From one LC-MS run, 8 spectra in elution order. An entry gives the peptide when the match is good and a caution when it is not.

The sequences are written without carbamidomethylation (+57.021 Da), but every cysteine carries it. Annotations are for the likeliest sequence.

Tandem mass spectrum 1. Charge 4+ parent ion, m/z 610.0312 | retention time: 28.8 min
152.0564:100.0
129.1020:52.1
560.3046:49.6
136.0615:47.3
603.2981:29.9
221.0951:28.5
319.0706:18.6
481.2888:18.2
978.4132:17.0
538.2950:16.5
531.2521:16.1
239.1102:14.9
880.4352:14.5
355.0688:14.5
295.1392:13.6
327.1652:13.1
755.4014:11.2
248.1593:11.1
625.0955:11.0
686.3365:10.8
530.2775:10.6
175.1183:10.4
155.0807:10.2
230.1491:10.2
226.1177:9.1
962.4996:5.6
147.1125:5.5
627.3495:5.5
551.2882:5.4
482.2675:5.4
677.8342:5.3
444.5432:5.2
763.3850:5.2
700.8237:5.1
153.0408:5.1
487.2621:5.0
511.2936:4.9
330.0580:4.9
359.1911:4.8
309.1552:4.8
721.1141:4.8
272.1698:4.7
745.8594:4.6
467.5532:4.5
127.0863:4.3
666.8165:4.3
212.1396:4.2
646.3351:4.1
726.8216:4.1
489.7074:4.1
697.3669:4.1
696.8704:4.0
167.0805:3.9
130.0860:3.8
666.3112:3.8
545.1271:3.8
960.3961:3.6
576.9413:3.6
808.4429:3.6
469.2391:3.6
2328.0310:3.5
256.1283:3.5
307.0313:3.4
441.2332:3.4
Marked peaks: 147.1125 = y1; 248.1593 = y2; 603.2981 = y5; 978.4132 = y8; 489.7074 = y8++; 444.5432 = y11+++; 230.1491 = b2; 627.3495 = b6; 755.4014 = b8; 129.1020 = y1-H2O; 130.0860 = y1-NH3; 359.1911 = y3-H2O; 686.3365 = y6-H3PO4; 880.4352 = y8-H3PO4; 960.3961 = y8-H2O; 700.8237 = y12-H3PO4++; 212.1396 = b2-H2O; 538.2950 = b5-H2O; 226.1177 = internal AGP; 309.1552 = internal PTQ-H2O; 327.1652 = internal PTQ; 469.2391 = internal PTQAA
What it could be:
- TKPTQAAGPSS[+79.9663]PQKPPT[+79.9663]PEETK, probability 95%
Modified residues: phosphorylation on S11 and phosphorylation on T17; Mass error: -0.7 ppm

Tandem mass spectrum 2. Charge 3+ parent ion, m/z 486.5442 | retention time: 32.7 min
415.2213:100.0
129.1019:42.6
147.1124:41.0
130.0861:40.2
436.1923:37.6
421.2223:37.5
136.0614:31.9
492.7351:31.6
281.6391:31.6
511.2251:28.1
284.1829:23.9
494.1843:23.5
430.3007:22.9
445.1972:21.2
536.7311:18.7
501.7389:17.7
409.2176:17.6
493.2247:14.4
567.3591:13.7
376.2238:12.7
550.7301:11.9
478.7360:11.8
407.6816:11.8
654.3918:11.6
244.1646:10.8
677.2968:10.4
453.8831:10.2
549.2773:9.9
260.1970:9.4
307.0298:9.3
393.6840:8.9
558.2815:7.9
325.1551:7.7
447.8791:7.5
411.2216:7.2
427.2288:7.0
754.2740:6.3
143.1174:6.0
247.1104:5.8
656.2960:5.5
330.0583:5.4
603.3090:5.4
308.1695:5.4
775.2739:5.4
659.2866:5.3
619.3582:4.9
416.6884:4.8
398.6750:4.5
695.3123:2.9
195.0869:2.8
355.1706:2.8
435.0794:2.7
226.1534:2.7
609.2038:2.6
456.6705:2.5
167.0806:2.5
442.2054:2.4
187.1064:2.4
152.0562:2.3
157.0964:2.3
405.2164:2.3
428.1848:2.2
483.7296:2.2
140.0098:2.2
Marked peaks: 147.1124 = y1; 260.1970 = y2; 430.3007 = y4; 567.3591 = y5; 284.1829 = y5++; 654.3918 = y6; 376.2238 = y7++; 129.1019 = y1-H2O; 130.0861 = y1-NH3; 355.1706 = b3-H3PO4; 442.2054 = b4-H3PO4; 609.2038 = b5-H3PO4; 494.1843 = b9-H3PO4++; 550.7301 = b10-H3PO4++; 140.0098 = a1; 453.8831 = precursor-H3PO4+++; 308.1695 = internal HGL
What it could be:
- S[+79.9663]RESS[+79.9663]PSHGLLK, probability 75%
- SRES[+79.9663]S[+79.9663]PSHGLLK, probability 15%
- S[+79.9663]RES[+79.9663]SPSHGLLK, probability 5%
Too few site-determining ions to place the modification firmly.

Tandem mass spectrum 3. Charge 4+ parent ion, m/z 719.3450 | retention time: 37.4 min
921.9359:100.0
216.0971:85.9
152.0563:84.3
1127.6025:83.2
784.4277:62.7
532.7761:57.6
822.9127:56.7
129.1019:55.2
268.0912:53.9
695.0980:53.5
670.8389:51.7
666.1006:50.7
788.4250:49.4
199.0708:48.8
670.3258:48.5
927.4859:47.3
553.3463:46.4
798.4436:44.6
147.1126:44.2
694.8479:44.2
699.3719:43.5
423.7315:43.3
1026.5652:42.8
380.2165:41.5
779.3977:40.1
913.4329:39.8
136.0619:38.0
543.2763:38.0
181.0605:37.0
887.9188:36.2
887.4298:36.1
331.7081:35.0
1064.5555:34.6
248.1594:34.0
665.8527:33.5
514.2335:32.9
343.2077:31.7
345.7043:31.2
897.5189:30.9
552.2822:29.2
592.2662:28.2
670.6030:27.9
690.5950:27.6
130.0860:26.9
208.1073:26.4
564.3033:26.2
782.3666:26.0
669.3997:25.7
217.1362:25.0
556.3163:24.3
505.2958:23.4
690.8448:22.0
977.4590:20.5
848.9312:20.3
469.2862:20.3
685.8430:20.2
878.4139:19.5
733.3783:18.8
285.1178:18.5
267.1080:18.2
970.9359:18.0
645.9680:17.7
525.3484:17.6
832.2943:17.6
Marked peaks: 147.1126 = y1; 248.1594 = y2; 505.2958 = y5; 699.3719 = y7; 798.4436 = y8; 927.4859 = y9; 532.7761 = y10++; 788.4250 = y15++; 343.2077 = b3; 553.3463 = b5; 345.7043 = b6++; 129.1019 = y1-H2O; 130.0860 = y1-NH3; 380.2165 = b7-H3PO4++; 423.7315 = b8-H3PO4++; 514.2335 = b9-H2O++; 525.3484 = a5; 694.8479 = precursor-H3PO4++++; 695.0980 = precursor-H3PO4++++ 13C
What it could be:
- SVRPIHS[+79.9663]STSS[+79.9663]PTISIHEVGHTGVTK, probability 50%
- SVRPIHSS[+79.9663]TSS[+79.9663]PTISIHEVGHTGVTK, probability 10%
- SVRPIHS[+79.9663]ST[+79.9663]SSPTISIHEVGHTGVTK, probability 10%
- SVRPIHS[+79.9663]STS[+79.9663]SPTISIHEVGHTGVTK, probability 5%
Too few site-determining ions to place the modification firmly.

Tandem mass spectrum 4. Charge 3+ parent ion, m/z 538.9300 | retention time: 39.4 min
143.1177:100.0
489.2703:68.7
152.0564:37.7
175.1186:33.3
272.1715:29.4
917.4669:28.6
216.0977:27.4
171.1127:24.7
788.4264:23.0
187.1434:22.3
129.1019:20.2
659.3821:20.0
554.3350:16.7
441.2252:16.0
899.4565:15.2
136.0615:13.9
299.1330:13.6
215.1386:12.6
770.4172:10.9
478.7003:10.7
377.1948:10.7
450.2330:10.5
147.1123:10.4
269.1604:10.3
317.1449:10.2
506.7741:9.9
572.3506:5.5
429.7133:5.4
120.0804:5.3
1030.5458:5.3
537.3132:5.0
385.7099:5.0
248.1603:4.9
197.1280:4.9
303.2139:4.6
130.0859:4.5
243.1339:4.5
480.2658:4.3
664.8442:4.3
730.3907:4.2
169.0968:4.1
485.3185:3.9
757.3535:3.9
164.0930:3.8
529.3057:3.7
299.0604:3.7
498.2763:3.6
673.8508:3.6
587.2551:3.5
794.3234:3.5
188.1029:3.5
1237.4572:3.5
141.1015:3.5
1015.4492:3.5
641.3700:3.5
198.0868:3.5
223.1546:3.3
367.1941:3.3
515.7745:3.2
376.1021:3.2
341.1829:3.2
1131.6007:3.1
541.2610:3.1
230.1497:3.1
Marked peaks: 175.1186 = y1; 303.2139 = y2; 757.3535 = y6; 1015.4492 = y8; 171.1127 = b2; 485.3185 = y4-H3PO4; 572.3506 = y5-H3PO4; 659.3821 = y6-H3PO4; 788.4264 = y7-H3PO4; 917.4669 = y8-H3PO4; 1030.5458 = y9-H3PO4; 515.7745 = y9-H3PO4++; 1131.6007 = y10-H3PO4; 673.8508 = y12-H3PO4++; 730.3907 = y13-H3PO4++; 143.1177 = a2; 299.1330 = internal TNT-H2O; 317.1449 = internal TNT
What it could be:
- GITNTLEESSS[+79.9663]LKR, probability 75%
- GITNTLEESS[+79.9663]SLKR, probability 20%
Too few site-determining ions to place the modification firmly.

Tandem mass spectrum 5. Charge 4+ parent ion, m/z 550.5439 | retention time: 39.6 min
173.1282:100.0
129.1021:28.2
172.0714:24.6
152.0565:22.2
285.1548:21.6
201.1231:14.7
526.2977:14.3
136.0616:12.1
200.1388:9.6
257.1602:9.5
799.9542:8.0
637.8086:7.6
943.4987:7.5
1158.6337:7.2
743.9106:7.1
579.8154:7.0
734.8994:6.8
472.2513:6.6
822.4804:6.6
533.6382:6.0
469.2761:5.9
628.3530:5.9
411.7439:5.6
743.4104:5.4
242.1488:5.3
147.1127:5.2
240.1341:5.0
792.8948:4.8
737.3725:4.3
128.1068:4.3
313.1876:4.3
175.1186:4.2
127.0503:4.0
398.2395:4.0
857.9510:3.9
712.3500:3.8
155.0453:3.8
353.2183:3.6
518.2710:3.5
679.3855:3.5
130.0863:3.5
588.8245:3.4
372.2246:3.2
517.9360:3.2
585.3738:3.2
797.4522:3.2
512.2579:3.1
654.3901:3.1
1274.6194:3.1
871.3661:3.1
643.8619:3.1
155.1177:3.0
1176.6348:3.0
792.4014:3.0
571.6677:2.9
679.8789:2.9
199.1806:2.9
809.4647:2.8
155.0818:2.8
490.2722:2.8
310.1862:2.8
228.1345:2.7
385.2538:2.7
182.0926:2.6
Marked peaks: 147.1127 = y1; 372.2246 = y3; 469.2761 = y4; 526.2977 = y5; 654.3901 = y6; 822.4804 = y8; 411.7439 = y8++; 1274.6194 = y12; 637.8086 = y12++; 737.3725 = y14++; 857.9510 = y16++; 201.1231 = b2; 797.4522 = b8; 129.1021 = y1-H2O; 130.0863 = y1-NH3; 257.1602 = y2-H2O; 1176.6348 = y12-H3PO4; 588.8245 = y12-H3PO4++; 792.4014 = y15-H2O++; 792.8948 = y15-NH3++; 240.1341 = b3-H2O; 173.1282 = a2; 155.0818 = internal GP; 172.0714 = internal GN; 200.1388 = internal AK; 228.1345 = internal NI; 242.1488 = internal LQ; 285.1548 = internal LGN; 313.1876 = internal LQA; 398.2395 = internal LGNI
What it could be:
- SLGNILQAKPTSS[+79.9663]PAKGPPQK, probability 65%
- SLGNILQAKPTS[+79.9663]SPAKGPPQK, probability 20%
- SLGNILQAKPT[+79.9663]SSPAKGPPQK, probability 15%
Too few site-determining ions to place the modification firmly.

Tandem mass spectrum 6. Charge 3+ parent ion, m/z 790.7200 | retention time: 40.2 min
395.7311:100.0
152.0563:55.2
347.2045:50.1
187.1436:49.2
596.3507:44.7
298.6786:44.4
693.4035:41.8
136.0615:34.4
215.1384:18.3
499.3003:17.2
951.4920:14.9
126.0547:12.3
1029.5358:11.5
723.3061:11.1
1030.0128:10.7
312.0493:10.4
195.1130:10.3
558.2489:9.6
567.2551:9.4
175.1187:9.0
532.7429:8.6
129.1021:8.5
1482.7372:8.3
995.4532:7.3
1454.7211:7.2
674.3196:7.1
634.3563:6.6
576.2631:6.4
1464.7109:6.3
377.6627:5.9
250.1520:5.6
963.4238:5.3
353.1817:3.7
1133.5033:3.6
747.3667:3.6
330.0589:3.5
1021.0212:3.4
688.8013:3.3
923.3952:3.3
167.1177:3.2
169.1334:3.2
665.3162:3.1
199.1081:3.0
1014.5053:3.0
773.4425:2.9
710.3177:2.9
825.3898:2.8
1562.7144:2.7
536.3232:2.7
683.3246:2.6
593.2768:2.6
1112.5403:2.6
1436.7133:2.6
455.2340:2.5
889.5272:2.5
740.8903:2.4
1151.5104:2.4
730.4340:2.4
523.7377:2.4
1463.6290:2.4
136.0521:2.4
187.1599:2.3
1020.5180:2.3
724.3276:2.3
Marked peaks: 175.1187 = y1; 499.3003 = y5; 250.1520 = y5++; 596.3507 = y6; 298.6786 = y6++; 693.4035 = y7; 347.2045 = y7++; 395.7311 = y8++; 889.5272 = y9; 951.4920 = y19++; 215.1384 = b2; 923.3952 = b8; 1021.0212 = b21-H3PO4++; 187.1436 = a2; 167.1177 = internal PP-CO; 195.1130 = internal PP; 455.2340 = internal PSNR
What it could be:
- TLSS[+79.9663]PSNRPSGETSVPPPPAVGR, probability 70%
- TLS[+79.9663]SPSNRPSGETSVPPPPAVGR, probability 20%
Too few site-determining ions to place the modification firmly.

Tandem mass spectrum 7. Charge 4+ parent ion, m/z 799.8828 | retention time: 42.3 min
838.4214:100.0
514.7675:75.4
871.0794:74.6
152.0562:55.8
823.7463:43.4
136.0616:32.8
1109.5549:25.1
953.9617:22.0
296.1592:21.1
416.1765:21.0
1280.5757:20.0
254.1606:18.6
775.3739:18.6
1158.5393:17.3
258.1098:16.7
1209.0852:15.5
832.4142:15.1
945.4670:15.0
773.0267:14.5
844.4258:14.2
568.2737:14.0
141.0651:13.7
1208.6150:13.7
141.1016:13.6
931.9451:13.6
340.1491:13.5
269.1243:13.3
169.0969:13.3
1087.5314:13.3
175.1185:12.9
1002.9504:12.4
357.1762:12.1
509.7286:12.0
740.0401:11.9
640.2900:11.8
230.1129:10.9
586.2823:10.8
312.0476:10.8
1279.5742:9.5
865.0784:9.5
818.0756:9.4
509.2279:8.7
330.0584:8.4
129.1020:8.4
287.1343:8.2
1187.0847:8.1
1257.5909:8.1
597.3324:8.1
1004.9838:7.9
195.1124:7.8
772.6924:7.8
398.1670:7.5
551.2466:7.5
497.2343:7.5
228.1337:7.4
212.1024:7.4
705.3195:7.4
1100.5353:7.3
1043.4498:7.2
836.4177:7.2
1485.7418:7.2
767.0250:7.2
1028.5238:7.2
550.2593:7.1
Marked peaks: 175.1185 = y1; 775.3739 = y7; 1028.5238 = y9; 514.7675 = y9++; 1002.9504 = y18++; 1158.5393 = y21++; 772.6924 = y21+++; 1257.5909 = y23++; 871.0794 = y24+++; 287.1343 = b3; 416.1765 = b4; 586.2823 = b6; 953.9617 = y18-H3PO4++; 1109.5549 = y21-H3PO4++; 141.0651 = b2-H2O; 269.1243 = b3-H2O; 398.1670 = b4-H2O; 497.2343 = b5-H2O; 568.2737 = b6-H2O; 141.1016 = internal AP-CO; 169.0969 = internal AP; 195.1124 = internal PP; 212.1024 = internal TQ-H2O; 230.1129 = internal TQ; 254.1606 = internal PR; 258.1098 = internal QE; 296.1592 = internal PPT; 357.1762 = internal QEV; 773.0267 = y21+++ 13C
What it could be:
- GTQEVAPPTPLTPTSHTANTS[+79.9663]PRPVSGMER, probability 55%
- GTQEVAPPTPLTPTS[+79.9663]HTANTSPRPVSGMER, probability 15%
- GTQEVAPPTPLTPT[+79.9663]SHTANTSPRPVSGMER, probability 10%
- GTQEVAPPTPLTPTSHT[+79.9663]ANTSPRPVSGMER, probability 5%
Too few site-determining ions to place the modification firmly.

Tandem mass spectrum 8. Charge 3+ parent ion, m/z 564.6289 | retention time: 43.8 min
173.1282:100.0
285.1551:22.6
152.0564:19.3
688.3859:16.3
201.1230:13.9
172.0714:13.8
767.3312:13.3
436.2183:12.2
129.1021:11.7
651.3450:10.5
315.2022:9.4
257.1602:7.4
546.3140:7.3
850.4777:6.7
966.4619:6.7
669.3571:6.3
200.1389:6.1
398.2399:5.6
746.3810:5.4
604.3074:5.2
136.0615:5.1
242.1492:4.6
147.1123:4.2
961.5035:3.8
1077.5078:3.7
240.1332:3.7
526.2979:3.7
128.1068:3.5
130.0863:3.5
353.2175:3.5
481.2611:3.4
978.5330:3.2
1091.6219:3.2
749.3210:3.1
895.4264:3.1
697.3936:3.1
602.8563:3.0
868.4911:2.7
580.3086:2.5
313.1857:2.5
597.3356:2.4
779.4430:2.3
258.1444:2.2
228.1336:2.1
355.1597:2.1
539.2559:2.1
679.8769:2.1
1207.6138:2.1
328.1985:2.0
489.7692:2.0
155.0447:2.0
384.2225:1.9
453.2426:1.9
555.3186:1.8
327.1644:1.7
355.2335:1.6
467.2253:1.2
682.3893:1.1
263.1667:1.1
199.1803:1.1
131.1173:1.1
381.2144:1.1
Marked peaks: 147.1123 = y1; 315.2022 = y3; 767.3312 = y7; 895.4264 = y8; 966.4619 = y9; 1207.6138 = y11; 604.3074 = y11++; 746.3810 = y14++; 201.1230 = b2; 258.1444 = b3; 129.1021 = y1-H2O; 130.0863 = y1-NH3; 200.1389 = y2-H2O; 384.2225 = y4-H3PO4; 669.3571 = y7-H3PO4; 749.3210 = y7-H2O; 868.4911 = y9-H3PO4; 539.2559 = y10-NH3++; 555.3186 = y11-H3PO4++; 697.3936 = y14-H3PO4++; 240.1332 = b3-H2O; 355.1597 = b4-NH3; 779.4430 = b8-H2O; 173.1282 = a2; 172.0714 = internal GN; 228.1336 = internal NI; 242.1492 = internal LQ; 285.1551 = internal LGN; 313.1857 = internal LQA; 328.1985 = internal QAK; 355.2335 = internal ILQ; 398.2399 = internal LGNI
What it could be:
- SLGNILQAKPTSS[+79.9663]PAK, probability 85%
- SLGNILQAKPTS[+79.9663]SPAK, probability 10%
Too few site-determining ions to place the modification firmly.
Modified residues: phosphorylation on S13; Mass error: -0.4 ppm

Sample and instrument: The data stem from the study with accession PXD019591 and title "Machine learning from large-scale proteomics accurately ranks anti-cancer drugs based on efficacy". The sample was prepared from Homo sapiens. Proteomic and phosphoproteomic profiling of a panel of AML, esophageal and hepatocellular carcinoma cell lines, each grown in three independent cultures, to train a machine learning model that ranks anti-cancer drugs by efficacy. Runs are basal profiles without drug treatment. Sample conditions: material: cancer cell line. Digestion: trypsin. Acquisition details: instrument Q Exactive Plus, fragmentation HCD.